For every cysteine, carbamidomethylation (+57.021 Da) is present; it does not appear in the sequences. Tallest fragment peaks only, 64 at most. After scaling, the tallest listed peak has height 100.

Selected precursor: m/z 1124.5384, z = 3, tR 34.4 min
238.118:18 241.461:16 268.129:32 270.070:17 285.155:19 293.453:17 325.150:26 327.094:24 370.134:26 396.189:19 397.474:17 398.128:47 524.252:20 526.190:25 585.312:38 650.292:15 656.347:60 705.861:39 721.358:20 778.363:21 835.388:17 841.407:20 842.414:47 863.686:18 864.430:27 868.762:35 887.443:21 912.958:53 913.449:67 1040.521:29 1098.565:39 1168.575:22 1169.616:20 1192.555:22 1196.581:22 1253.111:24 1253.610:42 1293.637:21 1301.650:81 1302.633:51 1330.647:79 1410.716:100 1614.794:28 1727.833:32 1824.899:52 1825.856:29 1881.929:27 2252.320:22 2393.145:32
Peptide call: GNDGAVGAAGPP[Oxidation]GPTGPTGPP[Oxidation]GFP[Oxidation]GAAGAKGEAGPQGAR
Reliability: 0.35
Also possible: something else [0.65]
Assigned peaks:
  585.312 y6
  656.347 y7
  842.414 y9
  1098.565 y12
  1169.616 y13
  1410.716 y16
  705.861 y16 2+
  1614.794 y18
  1727.833 y19
  864.430 y19 2+
  1824.899 y20
  912.958 y20 2+
  1881.929 y21
  1040.521 y23 2+
  1196.581 y27 2+
  1253.111 y28 2+
  1301.650 y29 2+
  270.070 b3-NH3
  327.094 b4-NH3
  398.128 b5-NH3
  268.129 GPP[Oxidation] internal
  285.155 GAVG internal
  325.150 GPP[Oxidation]G internal
  1253.610 y28 2+ M+1

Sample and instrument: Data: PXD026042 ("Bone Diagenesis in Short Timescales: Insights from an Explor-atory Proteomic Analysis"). In terms of species, the sample is from Rattus rattus. Exploratory bottom-up proteomics of rat limb bones to see how post-mortem conditions affect bone protein decay over short forensic timescales. Whole carcasses and excised fleshed limbs were exposed on a plastic surface, and defleshed bones were buried in soil. Samples were retrieved at intervals over 28 weeks, with 0-week controls. Recorded for this sample: material: limb bone; extract: acid-insoluble guanidine hydrochloride extract. Enzyme used for proteolysis: trypsin. Instrument: Q Exactive HF.